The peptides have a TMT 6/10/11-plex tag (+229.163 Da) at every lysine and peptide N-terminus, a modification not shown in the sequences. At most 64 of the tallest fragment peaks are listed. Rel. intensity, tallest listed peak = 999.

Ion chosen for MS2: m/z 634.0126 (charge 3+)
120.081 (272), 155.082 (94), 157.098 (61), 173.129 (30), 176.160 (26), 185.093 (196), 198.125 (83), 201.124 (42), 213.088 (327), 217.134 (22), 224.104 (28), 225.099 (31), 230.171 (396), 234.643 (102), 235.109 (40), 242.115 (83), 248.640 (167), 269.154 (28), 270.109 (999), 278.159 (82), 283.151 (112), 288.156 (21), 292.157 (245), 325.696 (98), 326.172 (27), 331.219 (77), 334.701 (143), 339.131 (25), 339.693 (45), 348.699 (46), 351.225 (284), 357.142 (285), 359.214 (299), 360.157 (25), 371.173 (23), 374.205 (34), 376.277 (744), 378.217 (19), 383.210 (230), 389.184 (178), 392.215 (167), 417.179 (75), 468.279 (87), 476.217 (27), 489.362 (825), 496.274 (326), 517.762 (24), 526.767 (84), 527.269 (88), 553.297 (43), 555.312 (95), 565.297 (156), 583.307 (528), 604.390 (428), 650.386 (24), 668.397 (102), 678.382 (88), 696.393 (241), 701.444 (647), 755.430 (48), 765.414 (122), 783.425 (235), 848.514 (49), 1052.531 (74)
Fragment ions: immonium F at 120.081 | int PG at 155.082 | int SP-28 at 157.098 | int SI-28 at 173.129 | int SP at 185.093 | int SI at 201.124 | int PD at 213.088 | int SPG-18 at 224.104 | int HS at 225.099 | whole tag at 230.171 | int SPG at 242.115 | b2^2 at 248.640 | int PGD at 270.109 | b3-18^2 at 283.151 | int SIS at 288.156 | b3^2 at 292.157 | int PDI at 326.172 | a1 at 331.219 | b4-18^2 at 339.693 | b4^2 at 348.699 | y4^2 at 351.225 | int SPGD at 357.142 | b1 at 359.214 | int DFP at 360.157 | y1 at 376.277 | b5-18^2 at 383.210 | b5^2 at 392.215 | int PGDF at 417.179 | a2 at 468.279 | y2 at 489.362 | b2 at 496.274 | b8-18^2 at 517.762 | b8^2 at 526.767 | b8^2 isotope at 527.269 | a3 at 555.312 | b3-18 at 565.297 | b3 at 583.307 | y3 at 604.390 | a4 at 668.397 | b4-18 at 678.382 | b4 at 696.393 | y4 at 701.444 | a5 at 755.430 | b5-18 at 765.414 | b5 at 783.425 | y5 at 848.514 | b8 at 1052.531
Interpretation: EHSISPGDFPDIK (very high, 99%)
Modifications: only the fixed ones
Monoisotopic mass: 1899.0144 Da
Mass error: +0.8 ppm
Explained intensity: 91%
Cleavages seen: 10 of 12
Organism: Drosophila melanogaster
Observed mass: 1899.016 Da
Order not shown by the fragments: P6-D8

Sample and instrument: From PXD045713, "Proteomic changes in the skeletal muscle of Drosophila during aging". The sample is from Drosophila melanogaster. Recorded for this sample: run type: fraction series; strain: w1118; material: thorax (skeletal muscle), male; mixed conditions: age 1 week and 8 weeks; fraction: 10. Proteolysis: trypsin. Recorded with HCD fragmentation (instrument: Orbitrap Fusion).